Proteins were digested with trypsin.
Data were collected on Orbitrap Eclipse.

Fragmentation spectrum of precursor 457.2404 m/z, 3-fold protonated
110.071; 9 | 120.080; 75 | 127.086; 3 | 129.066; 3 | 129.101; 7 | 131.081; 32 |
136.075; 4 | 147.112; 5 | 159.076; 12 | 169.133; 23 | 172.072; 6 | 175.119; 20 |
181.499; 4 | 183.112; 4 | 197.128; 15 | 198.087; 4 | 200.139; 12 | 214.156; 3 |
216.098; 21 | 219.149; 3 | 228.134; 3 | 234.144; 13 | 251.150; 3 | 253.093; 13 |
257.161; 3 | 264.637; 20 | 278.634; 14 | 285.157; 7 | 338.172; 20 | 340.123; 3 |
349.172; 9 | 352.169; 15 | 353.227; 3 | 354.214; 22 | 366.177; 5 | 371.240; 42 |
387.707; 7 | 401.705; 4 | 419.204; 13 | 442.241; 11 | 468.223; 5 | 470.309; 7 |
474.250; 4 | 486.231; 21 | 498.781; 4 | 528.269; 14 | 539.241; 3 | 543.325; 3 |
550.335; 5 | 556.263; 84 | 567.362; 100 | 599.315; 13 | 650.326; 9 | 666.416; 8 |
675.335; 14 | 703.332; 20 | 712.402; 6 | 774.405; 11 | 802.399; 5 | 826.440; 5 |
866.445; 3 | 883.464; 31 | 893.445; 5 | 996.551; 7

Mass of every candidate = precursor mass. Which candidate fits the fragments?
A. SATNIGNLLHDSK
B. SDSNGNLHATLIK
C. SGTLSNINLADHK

Selected: A, SATNIGNLLHDSK. b and y ions matched in the spectrum: 12 for A, 1 for B and 1 for C.

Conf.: 99%
Peak annotations:
110.071: imm H
129.101: y1-18
131.081: a2
147.112: y1
159.076: b2
234.144: y2
285.157: internal-NIG
340.123: internal-HDS
349.172: y3
366.177: internal-LHD
442.241: y8(2+)
468.223: y4-18
486.231: y4
498.781: y9(2+)
599.315: y5
712.402: y6
826.440: y7
866.445: y8-17
883.464: y8
996.551: y9
Probably mixed in: FRDHFVPVPVR [z=3] - y1 175.119, y3 371.240, b3 419.204, y4 470.309, b4 556.263, y5 567.362, b5 703.332, b6 802.399